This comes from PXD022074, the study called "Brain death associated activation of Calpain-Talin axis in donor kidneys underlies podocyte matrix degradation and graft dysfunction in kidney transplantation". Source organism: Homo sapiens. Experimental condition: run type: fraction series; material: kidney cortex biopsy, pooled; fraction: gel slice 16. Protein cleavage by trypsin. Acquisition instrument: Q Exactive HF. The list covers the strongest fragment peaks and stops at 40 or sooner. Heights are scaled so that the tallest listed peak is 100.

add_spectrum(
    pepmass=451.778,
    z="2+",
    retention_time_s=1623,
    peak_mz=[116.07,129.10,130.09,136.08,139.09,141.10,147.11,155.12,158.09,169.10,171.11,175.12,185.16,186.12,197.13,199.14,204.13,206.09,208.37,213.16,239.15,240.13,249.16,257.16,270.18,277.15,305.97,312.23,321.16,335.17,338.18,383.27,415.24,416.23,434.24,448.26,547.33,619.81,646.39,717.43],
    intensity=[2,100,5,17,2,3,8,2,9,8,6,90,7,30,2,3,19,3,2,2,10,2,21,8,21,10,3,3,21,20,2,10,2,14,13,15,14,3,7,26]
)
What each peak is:
129.10  y1-H2O+
130.09  y1-NH3+
147.11  y1+
169.10  b2-NH3+
186.12  b2+
204.13  y2+
239.15  b3-H2O+
240.13  b3-NH3+
257.16  b3+
270.18  internal AVV
312.23  internal VVL
335.17  y3+
383.27  internal AVVL
448.26  y4+
547.33  y5+
646.39  y6+
717.43  y7+
Peptide call: GKAVVLMGK, probability 0.99
Calculated monoisotopic mass: 901.5419 Da | Backbone bonds with an ion: 7 of 8 | Source protein: Large ribosomal subunit protein uL10 (RPLP0, P05388) | Position in protein: 49-57